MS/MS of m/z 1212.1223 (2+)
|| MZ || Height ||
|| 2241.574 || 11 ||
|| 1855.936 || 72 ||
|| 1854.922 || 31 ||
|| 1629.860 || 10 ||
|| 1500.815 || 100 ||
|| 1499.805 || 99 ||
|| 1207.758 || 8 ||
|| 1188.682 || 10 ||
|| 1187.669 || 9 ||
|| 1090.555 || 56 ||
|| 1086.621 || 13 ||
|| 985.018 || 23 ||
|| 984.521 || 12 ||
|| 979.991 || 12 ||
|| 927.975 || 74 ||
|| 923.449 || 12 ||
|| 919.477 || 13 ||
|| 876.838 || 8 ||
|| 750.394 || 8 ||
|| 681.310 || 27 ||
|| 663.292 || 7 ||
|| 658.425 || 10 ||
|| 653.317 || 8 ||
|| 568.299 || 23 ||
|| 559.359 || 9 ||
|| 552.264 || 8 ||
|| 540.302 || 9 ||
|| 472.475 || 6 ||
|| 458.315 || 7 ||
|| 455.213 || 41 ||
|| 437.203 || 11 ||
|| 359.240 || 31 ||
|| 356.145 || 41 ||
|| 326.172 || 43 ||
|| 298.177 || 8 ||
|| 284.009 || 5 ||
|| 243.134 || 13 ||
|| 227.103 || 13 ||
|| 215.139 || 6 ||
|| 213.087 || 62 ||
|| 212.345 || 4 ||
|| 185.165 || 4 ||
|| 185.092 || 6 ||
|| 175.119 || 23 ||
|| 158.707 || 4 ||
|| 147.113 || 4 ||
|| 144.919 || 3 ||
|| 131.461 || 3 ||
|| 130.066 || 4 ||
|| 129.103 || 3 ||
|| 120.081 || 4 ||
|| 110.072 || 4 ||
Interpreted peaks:
* 1500.815 = y14 isotope
* 1499.805 = y14
* 927.975 = y17++
* 1855.936 = y17 isotope
* 213.087 = PD internal
* 1090.555 = y20++
* 326.172 = IPD internal
* 356.145 = PEE internal
* 455.213 = b4
* 359.240 = y3
* 1854.922 = y17
* 681.310 = PDLPEE internal
* 175.119 = y1
* 568.299 = b5
* 985.018 = y18++ isotope
* 1086.621 = y10
* 919.477 = y17-NH3++
* 243.134 = b2
* 227.103 = PE internal
* 984.521 = y18++
* 923.449 = b8
* 437.203 = b4-H2O
* 658.425 = y6
* 1188.682 = y11 isotope
* 559.359 = y5
* 1187.669 = y11
* 540.302 = a5
* 750.394 = y14++
* 552.264 = PDLPE internal
* 458.315 = y4
* 215.139 = a2
* 185.092 = PS internal
Sequences that fit:
  EIPDLPEEPSQTAEEVVTVALR selected as M+1 | 0.90
Bonds covered: 11 of 21; Source protein: UBX domain-containing protein 8 (UBXN8, O00124); Residues: 176-197; Taxon: Homo sapiens; Neutral mass: 2422.230 Da (M+1 peak)

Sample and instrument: The sample was sourced from Homo sapiens. The proteins underwent trypsin digestion. Spectra were acquired by HCD fragmentation.